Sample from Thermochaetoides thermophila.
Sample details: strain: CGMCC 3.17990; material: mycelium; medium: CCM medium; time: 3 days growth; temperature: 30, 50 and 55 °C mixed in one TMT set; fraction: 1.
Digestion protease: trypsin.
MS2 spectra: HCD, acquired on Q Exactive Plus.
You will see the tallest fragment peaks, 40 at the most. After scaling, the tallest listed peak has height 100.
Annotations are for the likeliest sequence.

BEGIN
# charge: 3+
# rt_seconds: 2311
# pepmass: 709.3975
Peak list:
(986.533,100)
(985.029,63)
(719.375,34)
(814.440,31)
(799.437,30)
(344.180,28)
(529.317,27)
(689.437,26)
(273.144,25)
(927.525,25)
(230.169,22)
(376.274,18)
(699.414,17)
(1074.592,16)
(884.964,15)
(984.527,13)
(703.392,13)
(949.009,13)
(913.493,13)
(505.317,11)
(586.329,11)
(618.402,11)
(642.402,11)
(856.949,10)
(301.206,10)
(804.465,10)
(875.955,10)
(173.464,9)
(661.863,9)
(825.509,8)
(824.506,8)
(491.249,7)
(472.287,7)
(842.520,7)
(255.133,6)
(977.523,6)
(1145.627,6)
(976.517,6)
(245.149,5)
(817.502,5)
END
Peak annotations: 376.274 (y1 +K[TMT6plex]), 505.317 (y2 +E), 618.402 (y3 +L), 689.437 (y4 +A), 804.465 (y5 +D), 799.437 (y12++), 856.949 (y13++ +D), 913.493 (y14++ +I), 301.206 (b1 +[TMT6plex]-A), 529.317 (b3 +ID), 642.402 (b4 +I), 842.520 (b6 +LS), 824.506 (b6-H2O), 703.392 (p-H2O+++), 230.169 (cleaved tag), 825.509 (b6-H2O isotope)
Best match: [TMT6plex]-AIDILSVMVEDALEK[TMT6plex] plus a sodium ion in place of a proton (+21.982 Da), site not determined 0.90
Source protein: Thioredoxin domain-containing protein (CTHT_0038460, G0S8L0)
Protein positions: 146-160
Taxon: Chaetomium thermophilum